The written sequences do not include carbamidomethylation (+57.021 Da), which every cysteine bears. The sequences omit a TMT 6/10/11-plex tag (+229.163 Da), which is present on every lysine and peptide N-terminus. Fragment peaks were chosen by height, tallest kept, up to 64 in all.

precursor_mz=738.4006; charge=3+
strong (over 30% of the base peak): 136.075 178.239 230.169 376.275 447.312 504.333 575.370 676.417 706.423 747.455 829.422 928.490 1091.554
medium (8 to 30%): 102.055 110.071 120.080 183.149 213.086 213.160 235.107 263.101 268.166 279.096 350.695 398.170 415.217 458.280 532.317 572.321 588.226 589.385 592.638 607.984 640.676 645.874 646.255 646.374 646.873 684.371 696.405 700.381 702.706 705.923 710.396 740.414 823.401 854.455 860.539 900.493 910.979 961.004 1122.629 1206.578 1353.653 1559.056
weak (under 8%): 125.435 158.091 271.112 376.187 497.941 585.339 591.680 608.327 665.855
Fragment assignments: y1 +K = 376.275, y2 +A = 447.312, y3 +G = 504.333, y4 +A = 575.370, y5 +T = 676.417, y6 +A = 747.455, y7 +L = 860.539, y9 +N[+0.9840]F = 1122.629, b2 +DI = 458.280, b3 +N = 572.321, b4 +Q = 700.381, b5 +E = 829.422, b6 +V = 928.490, b7 +Y = 1091.554, b8 +N[+0.9840] = 1206.578, b9 +F = 1353.653, y11-NH3++ = 684.371, a6 = 900.493, internal N[+0.9840]F-CO = 235.107, internal N[+0.9840]F = 263.101, internal YN[+0.9840] = 279.096, internal N[+0.9840]FL = 376.187, imm E = 102.055, imm F = 120.080, imm Y = 136.075, cleaved tag = 230.169
Leading candidate: DINQEVYN[+0.9840]FLATAGAK
Match probability: 0.99
Formula: C94[13C]8H159N21[15N]2O31
Calculated mass: 2212.1781 Da
Error: +0.8 ppm
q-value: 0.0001
Taxon: Felis catus
Observed mass: 2212.180 Da

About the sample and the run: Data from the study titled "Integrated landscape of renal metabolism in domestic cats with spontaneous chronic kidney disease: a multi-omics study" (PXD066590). Derived from Felis catus. Conditions of this sample: material: kidney cortex. Digestion: trypsin. Instrument: Orbitrap Fusion Lumos.